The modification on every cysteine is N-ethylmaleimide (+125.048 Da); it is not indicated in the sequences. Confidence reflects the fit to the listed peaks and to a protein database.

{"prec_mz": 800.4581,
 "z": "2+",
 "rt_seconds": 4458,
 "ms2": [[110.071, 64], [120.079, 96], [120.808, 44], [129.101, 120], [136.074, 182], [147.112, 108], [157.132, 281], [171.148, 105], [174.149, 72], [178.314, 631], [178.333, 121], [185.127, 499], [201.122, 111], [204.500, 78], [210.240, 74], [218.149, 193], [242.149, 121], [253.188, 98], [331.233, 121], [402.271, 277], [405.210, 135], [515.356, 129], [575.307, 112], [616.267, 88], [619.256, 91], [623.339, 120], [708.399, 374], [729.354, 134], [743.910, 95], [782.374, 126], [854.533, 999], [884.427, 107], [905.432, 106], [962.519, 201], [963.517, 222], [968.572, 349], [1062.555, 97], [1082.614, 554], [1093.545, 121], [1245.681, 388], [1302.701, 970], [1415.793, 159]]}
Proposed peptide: IAIGYNNPELIALAK (low); or IAIGYNNPELLALAK (low)
Measured neutral mass: 1598.902 Da
Labelled peaks (top candidate): y8 (854.533), y12 (1302.701), y10 (1082.614), b2 (185.127), y11 (1245.681), y13^2 (708.399), y9 (968.572), a2 (157.132), y4 (402.271), y2 (218.149), imm Y (136.074), y13 (1415.793), int(AIGY) (405.210), b7-NH3 (729.354), y5 (515.356), y3 (331.233), int(AIG) (242.149), y1-H2O (129.101), y11^2 (623.339), y2-NH3 (201.122), y1 (147.112), y14^2 (743.910)

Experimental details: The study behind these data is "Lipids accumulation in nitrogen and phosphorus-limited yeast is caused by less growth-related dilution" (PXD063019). The study's record names Yarrowia lipolytica and Rhodotorula toruloides. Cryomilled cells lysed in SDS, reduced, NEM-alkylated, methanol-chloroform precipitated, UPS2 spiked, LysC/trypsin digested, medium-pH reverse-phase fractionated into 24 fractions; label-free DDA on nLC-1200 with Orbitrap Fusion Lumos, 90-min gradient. Sample conditions: strain: IFO0880; material: cells; method: label-free data-dependent acquisition, Orbitrap Fusion Lumos. Proteins were subjected to digestion with trypsin. Peptide fragmentation: HCD.